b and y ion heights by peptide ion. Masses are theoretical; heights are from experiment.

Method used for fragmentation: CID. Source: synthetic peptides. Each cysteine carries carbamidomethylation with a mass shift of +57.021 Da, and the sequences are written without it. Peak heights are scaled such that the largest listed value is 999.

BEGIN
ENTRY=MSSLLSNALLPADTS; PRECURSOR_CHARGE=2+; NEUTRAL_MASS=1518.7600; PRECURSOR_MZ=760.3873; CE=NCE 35
# m/e	norm. int.	Ion
322.124	31	y3
393.162	19	y4
419.196	47	b4
490.214	504	y5
532.280	135	b5
603.298	417	y6
619.312	78	b6
716.383	392	y7
787.420	58	y8
804.392	142	b8
901.463	140	y9
917.476	368	b9
988.495	86	y10
1030.560	999	b10
1101.579	18	y11
1127.613	20	b11
1198.650	24	b12
1214.663	8	y12
1301.695	22	y13
1313.677	5	b13
1388.727	46	y14
END

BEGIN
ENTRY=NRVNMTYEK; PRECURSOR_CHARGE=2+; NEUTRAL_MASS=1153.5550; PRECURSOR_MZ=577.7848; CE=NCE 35
# m/e	norm. int.	Ion
270.637	27	y4(2+)
271.151	73	b2
276.155	189	y2
308.155	17	b5(2+)
336.157	30	y5(2+)
358.679	39	b6(2+)
370.220	58	b3
393.179	64	y6(2+)
439.219	189	y3
440.211	60	b7(2+)
442.713	617	y7(2+)
484.263	169	b4
504.732	87	b8(2+)
520.763	118	y8(2+)
540.266	202	y4
615.303	225	b5
671.307	75	y5
716.351	376	b6
785.350	105	y6
879.414	664	b7
884.418	129	y7
1008.457	999	b8
END

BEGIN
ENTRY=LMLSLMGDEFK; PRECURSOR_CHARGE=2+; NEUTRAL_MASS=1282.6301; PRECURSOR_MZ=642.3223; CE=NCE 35
# m/e	norm. int.	Ion
245.132	251	b2
294.181	54	y2
298.140	3	y5(2+)
358.216	118	b3
420.202	6	y7(2+)
423.224	37	y3
445.248	92	b4
520.260	218	y9(2+)
538.251	80	y4
558.332	244	b5
585.780	62	y10(2+)
595.272	602	y5
689.372	211	b6
726.313	618	y6
746.394	30	b7
839.397	233	y7
861.421	46	b8
926.429	590	y8
990.463	59	b9
1039.513	999	y9
1137.532	60	b10
1170.553	29	y10
END

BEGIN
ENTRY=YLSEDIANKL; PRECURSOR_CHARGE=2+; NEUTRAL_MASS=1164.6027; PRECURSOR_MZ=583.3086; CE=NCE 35
# m/e	norm. int.	Ion
260.197	56	y2
277.155	267	b2
337.198	1	y6(2+)
364.187	40	b3
374.240	73	y3
445.235	160	y8(2+)
445.277	160	y4
493.229	37	b4
501.777	11	y9(2+)
517.761	150	b9(2+)
558.361	63	y5
608.256	48	b5
673.388	98	y6
721.340	137	b6
792.377	62	b7
802.430	75	y7
889.463	999	y8
906.420	88	b8
1002.547	25	y9
1034.515	66	b9
END

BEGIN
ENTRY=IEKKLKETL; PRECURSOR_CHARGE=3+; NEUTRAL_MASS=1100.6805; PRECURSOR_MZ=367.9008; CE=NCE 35
# m/e	norm. int.	Ion
132.102	63	y1
186.118	1	b3(2+)
233.150	20	y2
243.134	86	b2
250.166	18	b4(2+)
302.189	44	y5(2+)
306.708	15	b5(2+)
362.192	364	y3
366.237	1	y6(2+)
370.755	5	b6(2+)
371.229	5	b3
430.284	329	y7(2+)
435.276	19	b7(2+)
485.800	967	b8(2+)
490.287	35	y4
494.806	999	y8(2+)
499.324	24	b4
603.371	33	y5
612.408	8	b5
731.466	19	y6
740.503	2	b6
859.561	1	y7
END

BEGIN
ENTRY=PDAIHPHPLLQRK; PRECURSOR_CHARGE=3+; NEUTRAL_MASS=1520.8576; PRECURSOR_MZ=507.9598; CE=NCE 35
# m/e	norm. int.	Ion
147.113	7	y1
152.111	2	y2(2+)
213.087	200	b2
216.140	29	y3(2+)
267.637	8	b5(2+)
272.682	16	y4(2+)
284.124	172	b3
303.214	16	y2
316.164	9	b6(2+)
329.224	20	y5(2+)
377.750	676	y6(2+)
384.693	431	b7(2+)
397.208	98	b4
431.272	101	y3
433.219	86	b8(2+)
446.280	104	y7(2+)
489.761	121	b9(2+)
494.806	692	y8(2+)
534.267	450	b5
544.357	203	y4
546.303	42	b10(2+)
563.336	464	y9(2+)
610.333	20	b11(2+)
619.878	230	y10(2+)
631.320	62	b6
655.396	999	y11(2+)
657.441	69	y5
688.383	75	b12(2+)
712.910	974	y12(2+)
754.493	729	y6
768.379	266	b7
865.432	2	b8
891.552	103	y7
978.516	1	b9
988.605	107	y8
1091.600	2	b10
1125.664	2	y9
1219.658	1	b11
END